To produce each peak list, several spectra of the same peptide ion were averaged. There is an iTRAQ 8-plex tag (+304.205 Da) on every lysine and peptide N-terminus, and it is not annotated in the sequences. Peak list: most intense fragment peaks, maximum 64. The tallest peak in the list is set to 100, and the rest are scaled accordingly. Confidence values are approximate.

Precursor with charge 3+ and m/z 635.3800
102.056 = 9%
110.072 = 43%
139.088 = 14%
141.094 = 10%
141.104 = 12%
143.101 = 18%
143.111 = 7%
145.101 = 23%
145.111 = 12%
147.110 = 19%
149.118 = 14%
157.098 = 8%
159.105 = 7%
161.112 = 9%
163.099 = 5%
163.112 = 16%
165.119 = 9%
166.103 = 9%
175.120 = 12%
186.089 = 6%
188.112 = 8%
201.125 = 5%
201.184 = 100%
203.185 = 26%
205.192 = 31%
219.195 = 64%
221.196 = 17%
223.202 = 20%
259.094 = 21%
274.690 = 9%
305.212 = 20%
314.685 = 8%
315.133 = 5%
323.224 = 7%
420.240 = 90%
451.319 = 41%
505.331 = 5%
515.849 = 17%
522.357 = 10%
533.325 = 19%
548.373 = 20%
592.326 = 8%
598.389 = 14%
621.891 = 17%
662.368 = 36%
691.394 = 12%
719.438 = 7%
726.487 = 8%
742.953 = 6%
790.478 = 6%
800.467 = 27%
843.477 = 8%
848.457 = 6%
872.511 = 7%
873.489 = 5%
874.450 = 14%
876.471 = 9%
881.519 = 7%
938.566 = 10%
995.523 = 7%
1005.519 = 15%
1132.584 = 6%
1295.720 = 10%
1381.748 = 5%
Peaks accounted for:
- 451.32: y1 +K
- 598.39: y2 +F
- 515.85: y3^2 +K
- 621.89: y5^2 +PD
- 742.95: y7^2 +IE
- 420.24: b1 +D
- 533.33: b2 +I
- 662.37: b3 +E
- 874.45: b5 +PD
- 505.33: a2
- 102.06: imm E
- 305.21: cleaved tag
Best candidate: DIEPDKFK
Assignment confidence: secure
Modified residues: only the fixed ones
Calculated monoisotopic mass: 1903.1183 Da
Intensity explained: 27%
Bonds covered: 6 of 7
Species: Escherichia coli

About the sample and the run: Source organism: Escherichia coli. Fragmentation: HCD.